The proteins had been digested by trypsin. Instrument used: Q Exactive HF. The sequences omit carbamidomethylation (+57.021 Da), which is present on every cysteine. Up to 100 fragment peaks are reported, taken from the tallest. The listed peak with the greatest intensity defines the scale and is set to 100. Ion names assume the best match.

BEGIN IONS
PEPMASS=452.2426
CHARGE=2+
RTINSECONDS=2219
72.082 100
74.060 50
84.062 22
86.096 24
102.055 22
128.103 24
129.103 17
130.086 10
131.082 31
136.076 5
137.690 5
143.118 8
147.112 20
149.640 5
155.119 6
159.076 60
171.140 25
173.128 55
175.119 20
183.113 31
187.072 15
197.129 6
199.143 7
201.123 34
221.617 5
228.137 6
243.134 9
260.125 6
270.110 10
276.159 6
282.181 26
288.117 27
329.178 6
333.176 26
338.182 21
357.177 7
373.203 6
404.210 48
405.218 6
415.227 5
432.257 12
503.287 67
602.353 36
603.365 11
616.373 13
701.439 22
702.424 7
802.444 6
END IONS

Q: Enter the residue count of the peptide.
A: Residue count: 9.

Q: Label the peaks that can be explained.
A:
ion	m/z
V immonium	72.082
a1	74.060
L/I immonium	86.096
E immonium	102.055
y1-H2O	129.103
y1-NH3	130.086
a2	131.082
y1	147.112
b2	159.076
GE internal	187.072
EI internal	243.134
a3	260.125
b3-H2O	270.110
y2	276.159
b3	288.117
y3	333.176
VAGE internal	357.177
y7++	373.203
y4	404.210
y5	503.287
y6	616.373
y8	802.444

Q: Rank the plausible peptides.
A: TGEIVAGEK (very strong)

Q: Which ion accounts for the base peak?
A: m/z 72.082 corresponds to V immonium, i.e. the immonium ion of valine.

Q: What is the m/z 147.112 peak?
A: At m/z 147.112 the ion is y1, which denotes the last residue (K), charge 1+.

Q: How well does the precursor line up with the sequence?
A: The error is -0.3 ppm, given a calculated m/z of 452.2427.